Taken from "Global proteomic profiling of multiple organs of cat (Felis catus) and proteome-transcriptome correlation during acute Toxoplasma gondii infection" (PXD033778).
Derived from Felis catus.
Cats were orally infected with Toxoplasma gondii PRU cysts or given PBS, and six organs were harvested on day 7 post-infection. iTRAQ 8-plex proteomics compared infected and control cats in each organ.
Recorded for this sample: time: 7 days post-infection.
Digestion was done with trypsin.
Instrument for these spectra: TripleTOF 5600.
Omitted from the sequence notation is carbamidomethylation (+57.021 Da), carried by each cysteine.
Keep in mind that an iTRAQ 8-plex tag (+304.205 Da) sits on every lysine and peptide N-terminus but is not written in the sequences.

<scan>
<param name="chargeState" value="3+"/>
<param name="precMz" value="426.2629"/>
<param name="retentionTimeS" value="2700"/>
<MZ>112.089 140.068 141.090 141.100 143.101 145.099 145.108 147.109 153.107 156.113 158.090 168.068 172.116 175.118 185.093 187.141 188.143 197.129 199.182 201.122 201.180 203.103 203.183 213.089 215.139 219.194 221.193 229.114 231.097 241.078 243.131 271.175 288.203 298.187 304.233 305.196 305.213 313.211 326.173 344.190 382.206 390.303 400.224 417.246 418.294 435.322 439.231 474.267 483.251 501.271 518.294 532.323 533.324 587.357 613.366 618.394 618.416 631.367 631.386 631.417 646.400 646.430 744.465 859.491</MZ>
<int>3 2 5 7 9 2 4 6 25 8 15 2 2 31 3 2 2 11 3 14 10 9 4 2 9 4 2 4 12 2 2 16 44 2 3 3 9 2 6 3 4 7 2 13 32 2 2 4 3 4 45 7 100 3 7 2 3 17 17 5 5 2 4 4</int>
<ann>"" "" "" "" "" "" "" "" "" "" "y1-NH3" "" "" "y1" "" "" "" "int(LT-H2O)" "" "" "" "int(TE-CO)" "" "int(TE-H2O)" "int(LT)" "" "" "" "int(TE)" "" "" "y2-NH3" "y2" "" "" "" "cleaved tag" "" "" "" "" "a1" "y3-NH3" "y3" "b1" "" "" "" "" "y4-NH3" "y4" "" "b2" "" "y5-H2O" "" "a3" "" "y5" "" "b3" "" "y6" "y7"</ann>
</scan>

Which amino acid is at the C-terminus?
Arginine, written R.

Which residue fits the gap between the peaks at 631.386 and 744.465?
The gap amounts to 113.079; the matching residue is leucine or isoleucine (L/I) at residue mass 113.084.

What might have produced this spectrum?
1. IDILTELR [99%]

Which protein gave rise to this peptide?
Kinesin-like protein (KIF2A, A0ABI7YBP7), residues 709 to 716.